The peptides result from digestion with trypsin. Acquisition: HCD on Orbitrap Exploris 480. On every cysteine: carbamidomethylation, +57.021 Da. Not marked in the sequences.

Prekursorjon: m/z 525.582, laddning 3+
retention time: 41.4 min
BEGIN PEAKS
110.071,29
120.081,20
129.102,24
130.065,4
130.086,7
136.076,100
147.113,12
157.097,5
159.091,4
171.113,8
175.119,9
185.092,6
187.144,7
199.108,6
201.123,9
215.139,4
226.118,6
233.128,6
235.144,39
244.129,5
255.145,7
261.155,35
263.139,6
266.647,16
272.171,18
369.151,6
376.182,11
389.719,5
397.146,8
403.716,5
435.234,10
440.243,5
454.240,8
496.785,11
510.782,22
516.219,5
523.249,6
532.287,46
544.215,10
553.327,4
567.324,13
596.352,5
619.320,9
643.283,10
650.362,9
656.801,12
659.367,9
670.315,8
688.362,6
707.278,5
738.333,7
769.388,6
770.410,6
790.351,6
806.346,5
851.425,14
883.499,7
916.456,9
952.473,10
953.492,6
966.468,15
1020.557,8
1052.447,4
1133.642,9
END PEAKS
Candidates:
1. VYSDGHFVFFN[Deamidated]NK (98%)
Elemental formula: C75H99N17O21 | Intensity explained: 46% | Cleavages seen: 9 of 12 | Protein match: Chemical-damaging agent resistance protein C (C0Q91_13075, A0A2A2UKN1) | Location: 54-66 | Organism: Streptomyces albidoflavus | Residues whose order the peaks leave open: S3-H6
Explained peaks:
BEGIN PEAKS
110.071,29 = immonium H
120.081,20 = immonium F
129.102,24 = y1-H2O
130.065,4 = none
130.086,7 = y1-NH3
136.076,100 = immonium Y
147.113,12 = y1
157.097,5 = none
159.091,4 = none
171.113,8 = none
175.119,9 = none
185.092,6 = none
187.144,7 = none
199.108,6 = none
201.123,9 = none
215.139,4 = none
226.118,6 = none
233.128,6 = none
235.144,39 = a2
244.129,5 = y2-NH3
255.145,7 = none
261.155,35 = y2
263.139,6 = b2
266.647,16 = none
272.171,18 = none
369.151,6 = none
376.182,11 = y3
389.719,5 = none
397.146,8 = internal SDGH
403.716,5 = none
435.234,10 = none
440.243,5 = none
454.240,8 = none
496.785,11 = none
510.782,22 = none
516.219,5 = none
523.249,6 = y4
532.287,46 = none
544.215,10 = none
553.327,4 = none
567.324,13 = none
596.352,5 = none
619.320,9 = none
643.283,10 = none
650.362,9 = none
656.801,12 = y11++
659.367,9 = none
670.315,8 = y5
688.362,6 = none
707.278,5 = none
738.333,7 = y12++
769.388,6 = y6
770.410,6 = none
790.351,6 = none
806.346,5 = b7
851.425,14 = none
883.499,7 = none
916.456,9 = y7
952.473,10 = none
953.492,6 = none
966.468,15 = none
1020.557,8 = none
1052.447,4 = none
1133.642,9 = none
END PEAKS